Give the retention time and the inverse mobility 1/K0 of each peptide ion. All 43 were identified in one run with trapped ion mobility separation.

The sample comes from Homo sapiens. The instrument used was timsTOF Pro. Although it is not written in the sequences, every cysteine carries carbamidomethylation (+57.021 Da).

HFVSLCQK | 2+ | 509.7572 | 24.2 min | 0.853
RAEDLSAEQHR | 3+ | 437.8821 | 7.7 min | 0.770
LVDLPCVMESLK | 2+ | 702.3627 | 79.8 min | 0.974
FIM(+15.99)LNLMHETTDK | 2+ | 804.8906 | 58.6 min | 1.082
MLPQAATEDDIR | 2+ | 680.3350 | 42.2 min | 0.975
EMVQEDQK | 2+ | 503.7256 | 13.0 min | 0.840
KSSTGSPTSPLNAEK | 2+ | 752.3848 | 21.3 min | 0.999
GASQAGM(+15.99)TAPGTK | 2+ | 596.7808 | 9.6 min | 0.862
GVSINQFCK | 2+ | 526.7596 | 39.0 min | 0.857
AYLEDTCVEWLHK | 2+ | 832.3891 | 58.5 min | 1.096
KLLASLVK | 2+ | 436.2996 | 34.5 min | 0.817
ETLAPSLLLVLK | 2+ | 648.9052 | 89.9 min | 0.958
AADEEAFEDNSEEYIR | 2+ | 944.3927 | 51.8 min | 1.103
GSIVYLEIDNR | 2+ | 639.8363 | 78.5 min | 0.923
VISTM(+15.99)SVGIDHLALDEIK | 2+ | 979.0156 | 68.1 min | 1.253
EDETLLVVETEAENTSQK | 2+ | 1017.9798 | 64.7 min | 1.181
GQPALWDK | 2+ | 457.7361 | 35.2 min | 0.777
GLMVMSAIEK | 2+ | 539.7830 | 57.9 min | 0.858
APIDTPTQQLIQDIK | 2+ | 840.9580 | 69.6 min | 1.107
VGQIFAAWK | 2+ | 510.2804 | 58.2 min | 0.829
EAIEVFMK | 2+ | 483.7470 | 52.8 min | 0.812
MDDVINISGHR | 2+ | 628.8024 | 39.3 min | 0.935
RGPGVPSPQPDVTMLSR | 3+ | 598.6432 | 49.8 min | 0.831
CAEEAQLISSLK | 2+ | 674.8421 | 53.9 min | 0.975
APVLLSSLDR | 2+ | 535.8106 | 55.5 min | 0.887
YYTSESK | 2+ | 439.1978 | 4.2 min | 0.807
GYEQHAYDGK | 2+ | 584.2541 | 14.5 min | 0.892
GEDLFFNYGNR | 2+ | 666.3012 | 61.3 min | 0.945
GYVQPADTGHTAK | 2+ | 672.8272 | 18.0 min | 0.992
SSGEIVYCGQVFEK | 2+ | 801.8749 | 51.5 min | 1.032
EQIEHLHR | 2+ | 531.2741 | 12.0 min | 0.845
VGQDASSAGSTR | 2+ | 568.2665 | 9.0 min | 0.855
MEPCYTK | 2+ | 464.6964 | 19.5 min | 0.806
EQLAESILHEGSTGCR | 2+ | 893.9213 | 47.2 min | 1.143
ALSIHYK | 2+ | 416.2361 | 24.4 min | 0.783
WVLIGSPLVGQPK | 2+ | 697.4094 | 77.4 min | 0.985
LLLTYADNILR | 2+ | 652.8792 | 77.5 min | 0.990
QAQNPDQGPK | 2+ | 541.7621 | 1.0 min | 0.845
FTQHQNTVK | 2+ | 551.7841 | 1.0 min | 0.868
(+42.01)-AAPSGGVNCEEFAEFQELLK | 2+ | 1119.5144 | 100.9 min | 1.220
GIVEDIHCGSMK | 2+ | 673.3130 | 37.2 min | 0.952
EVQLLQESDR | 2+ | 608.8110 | 40.0 min | 0.919
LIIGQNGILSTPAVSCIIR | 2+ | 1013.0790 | 87.8 min | 1.182